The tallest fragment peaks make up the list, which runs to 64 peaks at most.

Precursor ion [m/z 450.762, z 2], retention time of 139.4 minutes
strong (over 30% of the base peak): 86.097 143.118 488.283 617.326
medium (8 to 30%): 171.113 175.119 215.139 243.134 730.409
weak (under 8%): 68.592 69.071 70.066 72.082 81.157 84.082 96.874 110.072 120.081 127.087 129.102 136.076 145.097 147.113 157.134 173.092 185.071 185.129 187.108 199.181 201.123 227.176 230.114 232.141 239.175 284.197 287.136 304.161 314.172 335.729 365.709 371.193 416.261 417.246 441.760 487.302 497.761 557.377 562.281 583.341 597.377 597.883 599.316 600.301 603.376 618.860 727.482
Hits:
1. GLIEALER (confidence 99%)
Elemental formula: C39H69N11O13
Bonds covered: 6 of 7
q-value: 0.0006
Observed mass: 899.509 Da
Assigned peaks: immonium L/I = 86.097, y5 = 617.326, a2 = 143.118, y4 = 488.283, y6 = 730.409, b2 = 171.113, int IE = 243.134, y1 = 175.119, int IE-28 = 215.139, y3 = 417.246, b3 = 284.197, y6^2+ = 365.709, y5-18 = 599.316, int LI-28 = 199.181, y2 = 304.161, int IEA = 314.172, int AL = 185.129, int AL-28 = 157.134, y5-17 = 600.301, y2-17 = 287.136, int LI = 227.176, precursor-18^2+ = 441.760

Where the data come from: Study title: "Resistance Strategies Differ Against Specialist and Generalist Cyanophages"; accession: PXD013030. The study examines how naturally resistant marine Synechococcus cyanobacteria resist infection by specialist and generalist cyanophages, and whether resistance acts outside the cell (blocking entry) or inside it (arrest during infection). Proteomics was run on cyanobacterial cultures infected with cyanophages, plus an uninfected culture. Recorded for this sample: organism: Synechococcus; treatment: cyanophage infection. Digested with trypsin. Mass spectrometer Q Exactive, fragmentation HCD.